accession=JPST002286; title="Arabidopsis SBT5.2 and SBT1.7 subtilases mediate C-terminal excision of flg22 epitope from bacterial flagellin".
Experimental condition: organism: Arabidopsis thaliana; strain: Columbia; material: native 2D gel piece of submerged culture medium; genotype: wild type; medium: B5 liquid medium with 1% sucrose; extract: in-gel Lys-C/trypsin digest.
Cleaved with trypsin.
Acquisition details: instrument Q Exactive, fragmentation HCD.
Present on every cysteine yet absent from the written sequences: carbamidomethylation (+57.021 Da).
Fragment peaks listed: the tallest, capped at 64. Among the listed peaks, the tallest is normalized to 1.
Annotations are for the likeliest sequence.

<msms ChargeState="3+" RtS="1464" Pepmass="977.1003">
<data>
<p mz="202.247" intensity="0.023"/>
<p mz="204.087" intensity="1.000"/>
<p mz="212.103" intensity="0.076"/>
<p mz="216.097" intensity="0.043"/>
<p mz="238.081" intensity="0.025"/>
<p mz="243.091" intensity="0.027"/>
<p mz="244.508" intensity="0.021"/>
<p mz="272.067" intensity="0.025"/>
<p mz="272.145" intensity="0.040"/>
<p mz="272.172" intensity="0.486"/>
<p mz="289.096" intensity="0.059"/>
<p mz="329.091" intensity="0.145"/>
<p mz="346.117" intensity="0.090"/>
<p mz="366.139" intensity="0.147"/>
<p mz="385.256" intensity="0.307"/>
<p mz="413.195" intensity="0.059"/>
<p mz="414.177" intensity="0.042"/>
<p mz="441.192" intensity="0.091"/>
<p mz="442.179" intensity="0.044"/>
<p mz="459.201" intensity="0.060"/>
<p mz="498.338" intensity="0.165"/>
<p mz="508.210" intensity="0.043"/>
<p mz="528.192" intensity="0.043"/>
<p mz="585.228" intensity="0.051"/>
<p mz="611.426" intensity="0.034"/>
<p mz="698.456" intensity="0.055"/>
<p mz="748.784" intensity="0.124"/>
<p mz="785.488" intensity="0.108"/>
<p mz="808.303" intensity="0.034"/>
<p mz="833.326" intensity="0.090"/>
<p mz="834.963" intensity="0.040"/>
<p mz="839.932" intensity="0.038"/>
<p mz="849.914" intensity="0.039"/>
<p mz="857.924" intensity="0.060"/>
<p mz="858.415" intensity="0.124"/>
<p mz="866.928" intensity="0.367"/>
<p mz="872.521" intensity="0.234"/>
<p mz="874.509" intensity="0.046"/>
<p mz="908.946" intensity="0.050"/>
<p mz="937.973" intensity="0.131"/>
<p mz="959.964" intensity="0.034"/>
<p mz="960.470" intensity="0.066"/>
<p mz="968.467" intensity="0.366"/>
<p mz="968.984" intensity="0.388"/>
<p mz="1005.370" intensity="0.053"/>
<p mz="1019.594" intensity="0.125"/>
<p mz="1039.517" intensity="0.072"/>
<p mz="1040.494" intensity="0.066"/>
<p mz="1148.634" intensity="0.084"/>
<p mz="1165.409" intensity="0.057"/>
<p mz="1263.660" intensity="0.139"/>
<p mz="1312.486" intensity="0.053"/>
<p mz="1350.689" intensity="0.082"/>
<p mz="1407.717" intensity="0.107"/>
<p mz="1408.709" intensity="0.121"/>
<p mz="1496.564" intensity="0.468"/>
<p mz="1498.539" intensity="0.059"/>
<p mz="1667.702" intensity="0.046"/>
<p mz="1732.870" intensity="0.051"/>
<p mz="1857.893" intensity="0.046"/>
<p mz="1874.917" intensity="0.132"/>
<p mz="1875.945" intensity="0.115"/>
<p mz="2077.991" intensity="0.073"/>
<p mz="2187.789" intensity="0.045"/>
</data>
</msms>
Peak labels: 272.172 [y2 +PR]; 385.256 [y3 +L]; 498.338 [y4 +L]; 611.426 [y5 +I]; 698.456 [y6 +S]; 785.488 [y7 +S]; 872.521 [y8 +S]; 1019.594 [y9 +F]; 1148.634 [y10 +E]; 1263.660 [y11 +D]; 1350.689 [y12 +S]; 1407.717 [y13 +G]; 866.928 [y16^2 +PNN]; 857.924 [y16-18^2]; 858.415 [y16-17^2]; 508.210 [b6-17]; 204.087 [HexNAc oxonium]; 366.139 [HexHexNAc oxonium]; 528.192 [Hex2HexNAc oxonium]; 937.973 [Y0^2]; 1039.517 [Y1^2]; 1874.917 [Y0]; 2077.991 [Y1]; 212.103 [internal PN]; 585.228 [internal PNNGSD]; 1408.709 [y13 isotope]
Sequence: AAPNN(+1054.37)GSDEFSSSILLPR 0.90
PTMs: an N-glycan of composition HexNAc2Hex4 on N5
Calculated monoisotopic mass: 2928.2870 Da
Precursor mass error: -2.7 ppm
Explained intensity: 58%
Cleavages seen: 13 of 17
Precursor neutral mass: 2928.279 Da